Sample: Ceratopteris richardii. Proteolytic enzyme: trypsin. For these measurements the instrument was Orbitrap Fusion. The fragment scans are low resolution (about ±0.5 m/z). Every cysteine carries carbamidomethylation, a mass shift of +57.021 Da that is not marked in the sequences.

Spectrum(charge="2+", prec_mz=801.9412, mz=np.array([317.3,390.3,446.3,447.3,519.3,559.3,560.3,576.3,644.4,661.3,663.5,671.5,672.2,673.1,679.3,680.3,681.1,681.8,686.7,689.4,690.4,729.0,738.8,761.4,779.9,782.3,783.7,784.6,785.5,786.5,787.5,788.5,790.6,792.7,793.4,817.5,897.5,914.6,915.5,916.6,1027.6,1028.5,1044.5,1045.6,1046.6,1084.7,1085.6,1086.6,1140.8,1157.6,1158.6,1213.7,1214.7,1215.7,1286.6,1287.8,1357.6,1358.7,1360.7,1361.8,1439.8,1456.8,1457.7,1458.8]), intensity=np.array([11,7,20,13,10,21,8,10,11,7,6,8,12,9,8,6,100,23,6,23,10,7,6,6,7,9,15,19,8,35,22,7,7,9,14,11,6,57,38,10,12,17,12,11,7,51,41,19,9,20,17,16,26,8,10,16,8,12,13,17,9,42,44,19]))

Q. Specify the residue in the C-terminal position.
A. Lysine, i.e. K.

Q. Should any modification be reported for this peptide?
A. No, nothing to report.

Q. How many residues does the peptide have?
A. 14 residues.

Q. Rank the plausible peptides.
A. IEFEGLQNLLEAVK, 99%

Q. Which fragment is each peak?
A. y3 at 317.3, b3 at 390.3, y4 at 446.3, b4 at 519.3, y5 at 559.3, y5 iso1 at 560.3, b5 at 576.3, a6 at 661.3, y12^2 at 681.1, b6 at 689.4, b6 iso1 at 690.4, y7 at 786.5, y7 iso1 at 787.5, b7 at 817.5, y8-NH3 at 897.5, y8 at 914.6, y8 iso1 at 915.5, y9 at 1027.6, b9 at 1044.5, y10 at 1084.7, y10 iso1 at 1085.6, b10 at 1157.6, b10 iso1 at 1158.6, y11 at 1213.7, b11 at 1286.6, b12 at 1357.6, y12 at 1360.7, b13-NH3 at 1439.8, b13 at 1456.8, b13 iso1 at 1457.7

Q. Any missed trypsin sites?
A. No site was missed.